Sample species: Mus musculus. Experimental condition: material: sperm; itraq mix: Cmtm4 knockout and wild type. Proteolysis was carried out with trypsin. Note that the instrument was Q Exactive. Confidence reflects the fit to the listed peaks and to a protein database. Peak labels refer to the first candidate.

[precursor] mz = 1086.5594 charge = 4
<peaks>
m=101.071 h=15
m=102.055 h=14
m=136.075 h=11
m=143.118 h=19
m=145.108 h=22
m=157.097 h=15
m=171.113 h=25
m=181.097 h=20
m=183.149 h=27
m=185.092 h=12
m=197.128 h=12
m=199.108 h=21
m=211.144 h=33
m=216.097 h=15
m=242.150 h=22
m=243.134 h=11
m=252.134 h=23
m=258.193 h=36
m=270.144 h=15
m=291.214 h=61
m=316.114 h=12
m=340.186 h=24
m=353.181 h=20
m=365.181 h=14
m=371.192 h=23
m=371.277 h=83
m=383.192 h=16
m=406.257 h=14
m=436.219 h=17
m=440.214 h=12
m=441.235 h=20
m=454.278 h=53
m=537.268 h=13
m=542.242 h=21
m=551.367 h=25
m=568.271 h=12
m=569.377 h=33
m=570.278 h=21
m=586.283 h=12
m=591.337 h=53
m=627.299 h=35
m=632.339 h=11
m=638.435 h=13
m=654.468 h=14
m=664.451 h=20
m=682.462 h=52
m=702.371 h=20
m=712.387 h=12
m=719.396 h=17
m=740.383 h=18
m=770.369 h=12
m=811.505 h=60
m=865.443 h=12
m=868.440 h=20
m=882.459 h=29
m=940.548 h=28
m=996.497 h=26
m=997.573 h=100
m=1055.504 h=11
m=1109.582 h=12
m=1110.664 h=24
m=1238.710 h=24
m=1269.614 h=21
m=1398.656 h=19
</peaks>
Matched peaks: immonium Q = 101.071; immonium E = 102.055; immonium Y = 136.075; GL-28 internal = 143.118; tag ion = 145.108; PS-28 internal = 157.097; GL internal = 171.113; PT-18 internal = 181.097; IP-28 internal = 183.149; PS internal = 185.092; PT internal = 199.108; IP internal = 211.144; SQ internal = 216.097; LQ internal = 242.150; LE internal = 243.134; PTA-18 internal = 252.134; b1 = 258.193; PTA internal = 270.144; y1 = 291.214; EEG internal = 316.114; PLE internal = 340.186; PTAT internal = 371.192; b2 = 371.277; PSPT internal = 383.192; PTLE internal = 441.235; y2 = 454.278; PLESD internal = 542.242; b4-18 = 551.367; b4 = 569.377; PTLEE internal = 570.278; PTATSQ internal = 586.283; y3 = 591.337; PTLEEG internal = 627.299; a5 = 654.468; b5-18 = 664.451; b5 = 682.462; y4-17 = 702.371; y4 = 719.396; b6 = 811.505; y5 = 882.459; b7 = 940.548; y6 = 996.497; b8 = 997.573; y16^2 = 1055.504; y7 = 1109.582; b10 = 1238.710; y8 = 1269.614; y9 = 1398.656
Top candidate: [iTRAQ4plex]-IIPTLEEGLQLPSPTATSQLPLESDAVEC[Carbamidomethyl]LNYQHYK[iTRAQ4plex]
Estimated confidence: 0.99
Also possible: none close
Chemical formula: C188[13C]6H308N46[15N]2O62S; Theoretical neutral mass: 4342.2286 Da; Precursor mass error: -4.6 ppm; Bond coverage: 18 of 35; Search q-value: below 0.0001; From protein: Heterogeneous nuclear ribonucleoprotein K (Hnrnpk, P61979); Position in protein: 104-139; Neutral mass: 4342.208 Da; Residues whose order the peaks leave open: P3-T4, L9-Q10, L11-L20, P21-V27